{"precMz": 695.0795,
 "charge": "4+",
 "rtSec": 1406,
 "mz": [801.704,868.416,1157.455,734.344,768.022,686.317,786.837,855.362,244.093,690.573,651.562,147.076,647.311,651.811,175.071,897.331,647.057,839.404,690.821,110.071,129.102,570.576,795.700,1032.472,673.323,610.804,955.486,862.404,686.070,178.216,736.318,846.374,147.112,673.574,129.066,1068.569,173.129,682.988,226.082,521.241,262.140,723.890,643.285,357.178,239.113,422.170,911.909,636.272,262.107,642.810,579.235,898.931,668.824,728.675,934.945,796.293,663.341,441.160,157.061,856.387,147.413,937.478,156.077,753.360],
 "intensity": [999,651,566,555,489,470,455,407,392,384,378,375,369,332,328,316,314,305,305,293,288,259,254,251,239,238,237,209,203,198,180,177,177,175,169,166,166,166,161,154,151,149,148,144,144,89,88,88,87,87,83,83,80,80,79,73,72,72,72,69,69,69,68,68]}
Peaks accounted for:
801.70,y20+++
868.42,y22+++
1157.46,y9
734.34,y18+++
768.02,y19+++
786.84,y13++
855.36,y14++
244.09,b3-H2O
690.57,p-H2O++++
651.56,y22++++
147.08,a2
651.81,y22++++ iso1
175.07,b2
897.33,y7
839.40,b22+++
690.82,p-NH3++++
110.07,imm H
129.10,y1-H2O
570.58,y14+++
1032.47,y17++
673.32,y23++++
955.49,b9
736.32,y12++
846.37,y14-H2O++
147.11,y1
673.57,y23++++ iso1
1068.57,b10
521.24,y4
262.14,y2
643.29,y10++
357.18,b4-H2O
239.11,int TH
422.17,y3
911.91,y15++
636.27,y5
262.11,b3
579.24,y9++
796.29,y6
157.06,b2-H2O
937.48,b9-H2O
Match: SSSLTTHQIIHTGEKPYTC[Carbamidomethyl]DVC[Carbamidomethyl]DK 0.99
Modifications: carbamidomethylation on C19 and carbamidomethylation on C22
Molecular formula: C116H185N33O42S2
Theoretical neutral mass: 2776.2796 Da
Matched intensity: 74%
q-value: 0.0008

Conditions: Sample conditions: run type: standard; material: synthetic tryptic peptide pool. Instrument: Orbitrap Fusion ETD, HCD. No biological sample was used; the peptides were synthesised.